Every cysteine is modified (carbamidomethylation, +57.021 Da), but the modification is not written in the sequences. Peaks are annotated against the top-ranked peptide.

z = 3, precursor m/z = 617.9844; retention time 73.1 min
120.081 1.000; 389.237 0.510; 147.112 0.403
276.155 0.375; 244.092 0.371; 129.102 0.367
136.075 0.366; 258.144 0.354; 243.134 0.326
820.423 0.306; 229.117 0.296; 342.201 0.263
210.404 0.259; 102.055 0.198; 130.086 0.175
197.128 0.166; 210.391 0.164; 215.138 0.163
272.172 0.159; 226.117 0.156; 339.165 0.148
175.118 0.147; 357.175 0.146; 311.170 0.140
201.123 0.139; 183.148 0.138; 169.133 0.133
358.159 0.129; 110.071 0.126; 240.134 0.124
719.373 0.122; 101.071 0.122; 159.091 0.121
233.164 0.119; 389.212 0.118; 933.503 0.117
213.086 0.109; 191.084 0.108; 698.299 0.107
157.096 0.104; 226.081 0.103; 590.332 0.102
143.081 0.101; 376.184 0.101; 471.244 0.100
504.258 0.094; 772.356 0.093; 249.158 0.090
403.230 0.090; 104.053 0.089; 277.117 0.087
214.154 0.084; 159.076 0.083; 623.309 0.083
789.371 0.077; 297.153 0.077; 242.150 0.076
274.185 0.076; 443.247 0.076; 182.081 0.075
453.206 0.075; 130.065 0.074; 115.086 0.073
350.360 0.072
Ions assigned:
  147.112 y1 +K
  590.332 y5
  719.373 y6 +E
  820.423 y7 +T
  933.503 y8 +L
  157.096 b2 +VG
  258.144 b3 +T
  772.356 b8
  130.086 y1-NH3
  240.134 b3-H2O
  129.102 a2
  297.153 int(PQA)
  101.071 Q immonium
  102.055 E immonium
  104.053 M immonium
  120.081 F immonium
Rank 1: VGTMSPQAFLTEAQIMK
Chance of being right: 99%
Modifications: none
Chemical formula: C81H134N20O25S2
Calculated mass: 1850.9270 Da
Error: +2.3 ppm
Matched intensity: 34%
Bonds covered: 8 of 16
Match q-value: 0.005
Protein: Tyrosine-protein kinase (LOC116293579, A0A6P8HPA2)
Position in protein: 293-309
Order not fixed by the main ion series: V1-G2, M4-A8, A13-M16

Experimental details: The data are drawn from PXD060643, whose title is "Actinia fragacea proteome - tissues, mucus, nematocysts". The origin of the sample is Actinia fragacea. Enzyme used for proteolysis: trypsin. For these measurements the instrument was Q Exactive HF.